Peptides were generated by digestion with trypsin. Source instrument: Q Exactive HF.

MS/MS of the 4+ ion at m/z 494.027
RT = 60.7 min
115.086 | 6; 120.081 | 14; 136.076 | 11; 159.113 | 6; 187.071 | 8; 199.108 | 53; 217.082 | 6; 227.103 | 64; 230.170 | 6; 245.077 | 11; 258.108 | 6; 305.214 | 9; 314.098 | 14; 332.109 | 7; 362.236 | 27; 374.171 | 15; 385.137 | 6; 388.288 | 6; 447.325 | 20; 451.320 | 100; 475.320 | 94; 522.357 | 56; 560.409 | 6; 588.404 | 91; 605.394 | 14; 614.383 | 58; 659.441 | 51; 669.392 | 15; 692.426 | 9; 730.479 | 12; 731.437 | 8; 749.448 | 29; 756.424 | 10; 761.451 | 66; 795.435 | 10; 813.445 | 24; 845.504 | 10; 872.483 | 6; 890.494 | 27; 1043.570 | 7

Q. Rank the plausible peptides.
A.
1. (tmtpro)-GILAADESVGSM(ox)AK(tmtpro) - confident, 99%

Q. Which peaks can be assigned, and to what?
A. y1 451.32; y2 522.36; y3 669.39; y4 756.42; y5 813.45; b1 362.24; b2 475.32; b3 588.40; b4 659.44; b5 730.48; b6 845.50; y3-CH4SO 605.39; y4-CH4SO 692.43; y5-CH4SO 749.45; y5-H2O 795.44; b8-H2O 1043.57; a2 447.33; a3 560.41; AD internal 187.07; ES internal 217.08; DE internal 245.08; AAD internal 258.11; DES-H2O internal 314.10; DES internal 332.11; intact tag 305.21

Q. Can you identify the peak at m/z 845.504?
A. The signal at m/z 845.504 is annotated b6: the first 6 residues (GILAAD), charge 1+.

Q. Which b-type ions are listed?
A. b1, b2, b3, b4, b5 and b6.

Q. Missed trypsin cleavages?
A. No, none.

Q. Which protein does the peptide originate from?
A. Fructose-bisphosphate aldolase C (Aldoc, P09117), residues 29 to 42.